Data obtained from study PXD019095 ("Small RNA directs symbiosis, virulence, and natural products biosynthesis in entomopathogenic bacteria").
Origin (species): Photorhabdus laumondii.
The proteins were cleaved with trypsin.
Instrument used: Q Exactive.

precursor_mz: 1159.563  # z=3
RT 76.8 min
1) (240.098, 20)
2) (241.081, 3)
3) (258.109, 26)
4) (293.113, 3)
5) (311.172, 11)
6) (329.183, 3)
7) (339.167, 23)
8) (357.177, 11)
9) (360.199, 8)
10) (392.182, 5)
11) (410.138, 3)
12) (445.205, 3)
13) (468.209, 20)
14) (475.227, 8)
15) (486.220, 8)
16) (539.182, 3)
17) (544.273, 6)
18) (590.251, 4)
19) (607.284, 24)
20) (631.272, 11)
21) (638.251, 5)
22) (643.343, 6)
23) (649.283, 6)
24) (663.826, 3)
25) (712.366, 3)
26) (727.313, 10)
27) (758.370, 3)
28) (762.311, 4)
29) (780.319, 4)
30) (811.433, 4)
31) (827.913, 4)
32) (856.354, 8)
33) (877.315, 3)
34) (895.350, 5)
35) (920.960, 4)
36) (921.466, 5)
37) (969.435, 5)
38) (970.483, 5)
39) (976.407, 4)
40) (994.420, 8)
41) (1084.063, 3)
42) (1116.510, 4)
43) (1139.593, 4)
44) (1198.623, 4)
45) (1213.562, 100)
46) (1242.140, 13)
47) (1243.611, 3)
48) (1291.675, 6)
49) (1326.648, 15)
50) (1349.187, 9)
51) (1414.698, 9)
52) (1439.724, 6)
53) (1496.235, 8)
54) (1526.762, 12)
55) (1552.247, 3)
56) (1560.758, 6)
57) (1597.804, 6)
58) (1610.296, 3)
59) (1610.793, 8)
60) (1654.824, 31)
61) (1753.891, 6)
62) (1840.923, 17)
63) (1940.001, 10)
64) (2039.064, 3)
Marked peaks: 360.199 y3 | 475.227 y4 | 590.251 y5 | 727.313 y6 | 856.354 y7 | 969.435 y8 | 1116.510 y9 | 1213.562 y10 | 607.284 y10++ | 1326.648 y11 | 663.826 y11++ | 1439.724 y12 | 1526.762 y13 | 1597.804 y14 | 1654.824 y15 | 827.913 y15++ | 1753.891 y16 | 1840.923 y17 | 920.960 y17++ | 1940.001 y18 | 2039.064 y19 | 1084.063 y20++ | 1198.623 y22++ | 1242.140 y23++ | 1291.675 y24++ | 1349.187 y25++ | 1414.698 y26++ | 1496.235 y27++ | 1560.758 y28++ | 1610.296 y29++ | 258.109 b2 | 357.177 b3 | 486.220 b4 | 649.283 b5 | 780.319 b6 | 895.350 b7 | 994.420 b8 | 1552.247 y28-NH3++ | 240.098 b2-H2O | 241.081 b2-NH3 | 339.167 b3-H2O | 468.209 b4-H2O | 631.272 b5-H2O | 762.311 b6-H2O | 976.407 b8-H2O | 329.183 a3 | 293.113 internal EY | 392.182 internal VEY | 410.138 internal YMD | 445.205 internal STQQ | 539.182 internal EYMD | 921.466 y17++ isotope | 1610.793 y29++ isotope
Possible identities:
1) EQVEYMDVSTQQVVSVGASLIPFLEHDDANR (99%)
Modified residues: none
Formula: C150H234N40O53S
Calculated monoisotopic mass: 3475.6566 Da
Explained intensity: 91%
Source protein: DNA-directed RNA polymerase subunit beta (rpoB, Q7N9A4)
Location: 648-678